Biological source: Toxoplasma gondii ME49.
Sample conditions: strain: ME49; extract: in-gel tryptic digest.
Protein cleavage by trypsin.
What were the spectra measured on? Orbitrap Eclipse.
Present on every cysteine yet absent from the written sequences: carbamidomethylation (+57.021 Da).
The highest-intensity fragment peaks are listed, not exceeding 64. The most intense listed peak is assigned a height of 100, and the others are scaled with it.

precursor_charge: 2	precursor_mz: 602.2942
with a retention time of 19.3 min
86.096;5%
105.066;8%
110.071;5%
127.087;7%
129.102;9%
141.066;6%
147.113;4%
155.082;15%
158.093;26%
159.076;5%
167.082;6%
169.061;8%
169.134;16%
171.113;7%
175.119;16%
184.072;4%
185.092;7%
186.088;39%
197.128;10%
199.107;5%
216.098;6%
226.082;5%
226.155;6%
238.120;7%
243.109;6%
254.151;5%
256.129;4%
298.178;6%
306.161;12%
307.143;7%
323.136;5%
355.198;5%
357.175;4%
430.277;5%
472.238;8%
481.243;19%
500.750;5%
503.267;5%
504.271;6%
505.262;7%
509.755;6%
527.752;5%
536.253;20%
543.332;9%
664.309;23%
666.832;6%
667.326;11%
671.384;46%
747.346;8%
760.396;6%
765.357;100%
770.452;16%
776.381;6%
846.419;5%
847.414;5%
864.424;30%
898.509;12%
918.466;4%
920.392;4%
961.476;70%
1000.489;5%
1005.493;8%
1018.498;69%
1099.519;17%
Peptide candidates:
  NAGPVTQTEMR | firm, 99%
Mods: none
Formula: C48H82N16O18S
Theoretical neutral mass: 1202.5714 Da
Matched intensity: 66%
Backbone bonds with an ion: 8 of 10
Source protein: Phospholipase (TGME49_306330, S8EYN1)
Residues: 36-46
Organism: Toxoplasma gondii
Measured neutral mass: 1202.574 Da
Order not fixed by the main ion series: N1-A2, T8-E9
What each peak is:
765.36: y6
961.48: y8
1018.50: y9
186.09: b2
864.42: y7
158.09: a2
664.31: y5
536.25: y4
481.24: y8^2
169.13: PV-28 internal
175.12: y1
155.08: GP internal
306.16: y2
197.13: PV internal
169.06: b2-17
472.24: y8-18^2
747.35: y6-18
127.09: GP-28 internal
509.76: y9^2
298.18: PVT internal
243.11: b3
254.15: GPV internal
226.08: b3-17
323.14: b4-17
846.42: y7-18
1000.49: y9-18
355.20: GPVT internal
500.75: y9-18^2